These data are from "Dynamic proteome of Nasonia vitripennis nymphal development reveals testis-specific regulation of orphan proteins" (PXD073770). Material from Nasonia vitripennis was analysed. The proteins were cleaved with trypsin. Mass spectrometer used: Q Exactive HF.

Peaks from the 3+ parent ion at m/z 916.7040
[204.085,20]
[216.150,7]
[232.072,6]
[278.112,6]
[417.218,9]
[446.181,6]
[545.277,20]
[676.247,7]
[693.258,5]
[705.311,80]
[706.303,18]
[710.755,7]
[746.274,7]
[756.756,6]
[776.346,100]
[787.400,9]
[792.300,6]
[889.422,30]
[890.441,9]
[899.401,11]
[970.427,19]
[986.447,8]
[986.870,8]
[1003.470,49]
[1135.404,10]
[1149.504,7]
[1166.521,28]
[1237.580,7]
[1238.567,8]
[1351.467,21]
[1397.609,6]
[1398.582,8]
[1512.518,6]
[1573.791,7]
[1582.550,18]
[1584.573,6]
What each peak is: 417.218 is y3, 545.277 is y4, 705.311 is y5, 776.346 is y6, 889.422 is y7, 1003.470 is y8, 1166.521 is y9, 1237.580 is y10, 1397.609 is y11, 446.181 is b3, 1135.404 is b9, 1351.467 is b11, 676.247 is b11²⁺, 1582.550 is b13, 986.870 is b16²⁺, 986.447 is y8-NH3, 1149.504 is y9-NH3, 278.112 is int. YN
Top hit: C(cam)ERPEC(cam)TSDSEC(cam)AYNLAC(cam)QNQR (99%)
Modifications: carbamidomethylation on C1, carbamidomethylation on C6, carbamidomethylation on C12 and carbamidomethylation on C18 | Calculated mass: 2747.0792 Da | Mass error: +4.0 ppm | Backbone bonds with an ion: 11 of 21 | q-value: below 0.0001 | Protein: Dumpy (A0A7M7QVF9) | Position in protein: 14409-14430